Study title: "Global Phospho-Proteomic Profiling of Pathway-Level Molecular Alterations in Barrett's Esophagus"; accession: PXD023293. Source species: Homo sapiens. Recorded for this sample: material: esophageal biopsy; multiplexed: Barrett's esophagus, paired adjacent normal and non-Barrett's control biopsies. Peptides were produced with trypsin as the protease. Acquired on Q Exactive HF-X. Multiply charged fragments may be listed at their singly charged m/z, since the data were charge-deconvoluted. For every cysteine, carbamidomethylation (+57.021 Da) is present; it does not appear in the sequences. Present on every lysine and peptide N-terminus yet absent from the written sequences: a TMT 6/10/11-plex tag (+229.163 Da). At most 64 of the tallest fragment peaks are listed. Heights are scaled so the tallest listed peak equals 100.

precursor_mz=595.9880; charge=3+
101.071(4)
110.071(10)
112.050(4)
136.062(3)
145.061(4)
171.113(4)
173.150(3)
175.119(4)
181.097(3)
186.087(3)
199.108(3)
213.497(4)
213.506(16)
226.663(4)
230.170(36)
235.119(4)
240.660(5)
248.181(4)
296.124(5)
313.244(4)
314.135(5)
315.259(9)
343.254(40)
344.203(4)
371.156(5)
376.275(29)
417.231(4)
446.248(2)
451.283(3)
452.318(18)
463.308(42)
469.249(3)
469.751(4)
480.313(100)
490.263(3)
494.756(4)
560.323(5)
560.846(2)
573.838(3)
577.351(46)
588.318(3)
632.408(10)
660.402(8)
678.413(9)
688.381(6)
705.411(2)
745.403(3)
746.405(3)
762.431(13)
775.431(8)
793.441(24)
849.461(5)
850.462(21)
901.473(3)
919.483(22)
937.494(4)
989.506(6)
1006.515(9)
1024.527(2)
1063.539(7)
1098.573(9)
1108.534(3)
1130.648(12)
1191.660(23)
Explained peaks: y1 at 376.275; y2 at 463.308; y3 at 577.351; y4 at 705.411; y5 at 762.431; y6 at 849.461; y9 at 1108.534; b1 at 343.254; b2 at 480.313; b2++ at 240.660; b4 at 678.413; b5 at 793.441; b6 at 850.462; b7 at 937.494; b7++ at 469.249; b8 at 1024.527; y3-NH3 at 560.323; y4-NH3 at 688.381; y4-H2O++ at 344.203; y5-NH3 at 745.403; b4-H2O at 660.402; b5-H2O at 775.431; b7-H2O at 919.483; b8-H2O at 1006.515; b9-H2O at 1063.539; a1 at 315.259; a2 at 452.318; int GS at 145.061; int PT-CO at 171.113; int PT-H2O at 181.097; int GQ at 186.087; int PT at 199.108; int HP at 235.119; int PTD-H2O at 296.124; int PTD at 314.135; int PTDG at 371.156; Imm-Q at 101.071; Imm-H at 110.071; tag ion at 230.170
Possible sequences:
- LHPTDGSSGQNSK [high]
Calculated mass: 1784.9423 Da | Precursor error: -0.1 ppm | Explained intensity: 79% | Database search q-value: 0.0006 | From protein: Inactive tyrosine-protein kinase PRAG1 (PRAG1, Q86YV5) | Location: 674-686 | Species: Homo sapiens | Measured neutral mass: 1784.942 Da